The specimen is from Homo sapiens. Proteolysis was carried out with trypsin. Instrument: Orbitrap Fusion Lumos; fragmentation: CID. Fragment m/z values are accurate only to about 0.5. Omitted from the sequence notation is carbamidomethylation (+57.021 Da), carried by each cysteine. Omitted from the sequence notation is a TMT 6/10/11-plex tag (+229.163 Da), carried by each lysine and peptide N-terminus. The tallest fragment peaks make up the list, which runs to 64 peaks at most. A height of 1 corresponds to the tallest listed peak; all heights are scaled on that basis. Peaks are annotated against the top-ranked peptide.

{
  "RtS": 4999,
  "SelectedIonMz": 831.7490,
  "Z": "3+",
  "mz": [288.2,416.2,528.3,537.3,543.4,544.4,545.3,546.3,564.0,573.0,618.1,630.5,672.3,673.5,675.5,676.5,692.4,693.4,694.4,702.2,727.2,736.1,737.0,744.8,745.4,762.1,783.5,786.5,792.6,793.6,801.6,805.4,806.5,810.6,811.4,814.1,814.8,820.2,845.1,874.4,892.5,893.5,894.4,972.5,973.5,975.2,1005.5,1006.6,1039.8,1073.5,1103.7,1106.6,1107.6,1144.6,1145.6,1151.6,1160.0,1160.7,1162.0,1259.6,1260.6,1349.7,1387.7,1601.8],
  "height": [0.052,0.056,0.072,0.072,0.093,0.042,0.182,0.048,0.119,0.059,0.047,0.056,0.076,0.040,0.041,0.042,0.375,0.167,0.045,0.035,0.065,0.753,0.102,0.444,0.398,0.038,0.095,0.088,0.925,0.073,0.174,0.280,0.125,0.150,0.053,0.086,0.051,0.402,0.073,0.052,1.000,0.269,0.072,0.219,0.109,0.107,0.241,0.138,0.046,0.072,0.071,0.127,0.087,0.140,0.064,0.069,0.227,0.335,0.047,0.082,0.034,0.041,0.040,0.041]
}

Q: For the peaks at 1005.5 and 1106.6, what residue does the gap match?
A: The spacing comes out at 101.1. That corresponds to threonine (T), residue mass 101.0.

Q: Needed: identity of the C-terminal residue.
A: The residue is arginine (R).

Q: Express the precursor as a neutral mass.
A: 2492.225 Da, which is the difference m/z − 1.00728 multiplied by 3.

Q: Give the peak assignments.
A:
288.2 y_2
528.3 y_4-NH3
543.4 b_3
544.4 b_3 isotope
545.3 y_4
546.3 y_4 isotope
618.1 y_10++
630.5 b_10++
672.3 b_4
673.5 b_4 isotope
675.5 y_11++
692.4 y_5
693.4 y_5 isotope
736.1 b_12-H2O++
744.8 b_12++
786.5 b_5
792.6 b_13-H2O++
801.6 b_13++
805.4 y_6
806.5 y_6 isotope
845.1 b_14++
874.4 y_7-H2O
892.5 y_7
893.5 y_7 isotope
972.5 b_7
973.5 b_7 isotope
975.2 b_16++
1005.5 y_8
1006.6 y_8 isotope
1073.5 b_8
1103.7 b_18++
1106.6 y_9
1107.6 y_9 isotope
1144.6 b_9
1145.6 b_9 isotope
1160.0 b_19++
1259.6 b_10
1260.6 b_10 isotope
1349.7 y_11
1387.7 b_11
1601.8 b_13

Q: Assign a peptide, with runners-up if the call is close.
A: DVVENGETADQTLSLM[Oxidation]EQLR (prob. 99%)

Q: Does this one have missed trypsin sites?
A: Count: 0.

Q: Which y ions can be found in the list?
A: y2, y4, y5, y6, y7, y8, y9, y10 and y11.

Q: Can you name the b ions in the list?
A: b3, b4, b5, b7, b8, b9, b10, b11, b12, b13, b14, b16, b18 and b19.

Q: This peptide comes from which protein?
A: Glutamine--tRNA ligase (QARS1, P47897), residues 206 to 225.